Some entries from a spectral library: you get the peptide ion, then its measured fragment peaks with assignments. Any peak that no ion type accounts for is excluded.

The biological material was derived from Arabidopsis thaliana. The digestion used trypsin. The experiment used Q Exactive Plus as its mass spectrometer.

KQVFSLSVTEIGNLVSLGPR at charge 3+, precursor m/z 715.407
(101.071,134) immonium Q
(102.055,245) immonium E
(120.080,595) b2-H2O(2+)
(143.118,87) internal IG-CO
(159.113,63) internal SV-CO
(171.112,107) internal IG
(173.127,300) internal SL-CO
(175.119,236) y1
(183.112,144) internal SL-H2O
(187.108,67) internal SV
(200.138,105) internal QV-CO
(201.123,179) internal SL
(213.086,104) internal TE-H2O
(228.135,129) internal QV
(231.095,175) internal TE
(235.105,61) internal FS
(240.132,101) b2-NH3
(255.146,88) y2-NH3
(272.172,227) y2
(285.153,166) internal IGN
(329.190,408) y3
(339.202,82) b3-NH3
(356.227,148) b3
(442.272,165) y4
(486.778,115) b9-H2O(2+)
(503.290,98) b4
(529.310,745) y5
(551.294,86) b10-H2O(2+)
(590.333,61) b5
(610.366,71) y6-H2O
(628.380,923) y6
(703.418,135) b6
(741.465,160) y7
(758.918,72) b14(2+)
(772.424,146) b7-H2O
(790.434,180) b7
(855.489,306) y8
(871.490,70) b8-H2O
(889.515,235) b8
(895.507,183) y9-NH3
(912.520,999) y9
(972.544,140) b9-H2O
(990.556,121) b9
(1025.599,249) y10
(1101.600,88) b10-H2O
(1119.613,294) b10
(1137.628,65) y11-NH3
(1154.652,111) y11
(1289.699,59) b12
(1403.721,61) b13
Probability: 0.99